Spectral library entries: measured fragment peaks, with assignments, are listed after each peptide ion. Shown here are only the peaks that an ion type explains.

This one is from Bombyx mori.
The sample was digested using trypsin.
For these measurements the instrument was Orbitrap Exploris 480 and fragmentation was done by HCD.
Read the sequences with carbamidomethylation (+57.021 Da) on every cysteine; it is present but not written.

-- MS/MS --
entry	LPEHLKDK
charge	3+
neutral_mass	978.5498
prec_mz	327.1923
peak_mz | Abund | assignment
110.072 | 100 | imm(H)
129.103 | 88 | y1-H2O
147.114 | 43 | y1
130.087 | 43 | y1-NH3
433.743 | 36 | y7++
640.379 | 24 | y5
262.142 | 23 | y2
503.326 | 15 | y4
320.695 | 13 | y5++
390.237 | 12 | y3
364.165 | 11 | internal PEH
769.425 | 11 | y6
376.210 | 9 | y6-H2O++
372.227 | 7 | y3-H2O
385.214 | 7 | y6++
Confidence in the match: near certain, 99%

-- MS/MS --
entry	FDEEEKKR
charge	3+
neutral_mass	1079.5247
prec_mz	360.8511
peak_mz | Abund | assignment
120.082 | 100 | imm(F)
175.120 | 41 | y1
467.238 | 15 | y7++
689.402 | 14 | y5
400.718 | 12 | y6-H2O++
560.354 | 10 | y4
303.217 | 8 | y2
245.079 | 8 | internal DE
431.311 | 7 | y3
158.093 | 6 | y1-NH3
336.198 | 4 | y5-H2O++
271.677 | 4 | y4-H2O++
409.727 | 4 | y6++
458.237 | 4 | y7-H2O++
458.726 | 3 | y7-NH3++
671.384 | 2 | y5-H2O
235.109 | 2 | a2
Confidence in the match: near certain, 99%

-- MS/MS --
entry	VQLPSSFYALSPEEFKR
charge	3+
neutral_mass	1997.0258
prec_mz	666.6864
peak_mz | Abund | assignment
228.136 | 100 | b2
892.459 | 48 | y7
805.427 | 43 | y6
1076.583 | 34 | y9
1005.544 | 31 | y8
211.109 | 25 | b2-NH3
1239.648 | 23 | y10
175.120 | 21 | y1
254.116 | 13 | internal PSS-H2O
829.419 | 12 | y14++
185.094 | 11 | internal PS
272.127 | 10 | internal PSS
403.218 | 9 | y6++
341.221 | 9 | b3
653.295 | 9 | internal PSSFYA
579.331 | 7 | y4
200.141 | 7 | a2
1560.781 | 7 | y13
235.109 | 7 | internal SF
1386.718 | 7 | y11
157.098 | 7 | internal PS-CO
1473.754 | 7 | y12
201.125 | 6 | internal LS
582.258 | 6 | internal PSSFY
183.150 | 6 | internal LP-CO
759.413 | 6 | b7
450.286 | 5 | y3
167.082 | 5 | internal PS-H2O
207.114 | 5 | internal SF-CO
173.130 | 5 | internal LS-CO
708.375 | 5 | y5
211.145 | 4 | internal LP
885.965 | 4 | y15++
Confidence in the match: near certain, 99%

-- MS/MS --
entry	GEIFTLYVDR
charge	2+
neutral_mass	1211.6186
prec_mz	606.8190
peak_mz | Abund | assignment
175.120 | 100 | y1
913.481 | 78 | y7
766.414 | 77 | y6
136.077 | 61 | imm(Y)
552.282 | 50 | y4
187.073 | 49 | b2
665.370 | 38 | y5
272.163 | 32 | a3
300.158 | 30 | b3
159.078 | 27 | a2
158.094 | 15 | y1-NH3
647.352 | 12 | y5-H2O
389.218 | 12 | y3
895.470 | 11 | y7-H2O
Confidence in the match: near certain, 99%

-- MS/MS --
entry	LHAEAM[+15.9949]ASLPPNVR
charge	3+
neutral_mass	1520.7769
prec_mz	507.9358
peak_mz | Abund | assignment
582.340 | 100 | y5
485.287 | 30 | y4
175.120 | 29 | y1
291.674 | 28 | y5++
522.271 | 24 | b5
251.152 | 16 | b2
669.307 | 15 | b6
335.158 | 14 | b6++
809.366 | 13 | b8-H2O
322.190 | 11 | b3
695.427 | 10 | y6
565.315 | 10 | y5-NH3
214.120 | 8 | internal NV
740.343 | 8 | b7
451.233 | 6 | b4
827.382 | 6 | b8
274.189 | 6 | y2
243.145 | 5 | y4++
212.104 | 5 | internal PN
201.125 | 5 | internal SL
311.175 | 5 | internal PNV
173.130 | 4 | internal SL-CO
158.094 | 4 | y1-NH3
468.258 | 4 | y4-NH3
Confidence in the match: near certain, 99%

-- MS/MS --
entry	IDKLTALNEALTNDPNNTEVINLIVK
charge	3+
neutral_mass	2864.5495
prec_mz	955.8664
peak_mz | Abund | assignment
1354.787 | 100 | y12 isotope
1353.786 | 98 | y12
1075.546 | 81 | b20-NH3++
927.594 | 80 | y8
246.183 | 77 | y2
798.554 | 73 | y7
1028.648 | 65 | y9
586.396 | 63 | y5
699.497 | 62 | y6
677.400 | 55 | y12++
1069.602 | 55 | b10
642.384 | 52 | b6
340.191 | 52 | b3-NH3
331.127 | 50 | internal TND
1513.804 | 49 | b14 isotope
755.478 | 49 | b7
201.124 | 48 | a2
1512.808 | 44 | b14
359.268 | 42 | y3
1182.696 | 40 | b11
1143.688 | 39 | y10 isotope
470.301 | 39 | b4
315.132 | 38 | internal NEA
1142.690 | 38 | y10
1336.769 | 36 | y12-NH3
668.884 | 34 | y12-NH3++
341.224 | 33 | internal INL
1256.740 | 31 | y11
444.215 | 29 | internal LTND
Confidence in the match: near certain, 99%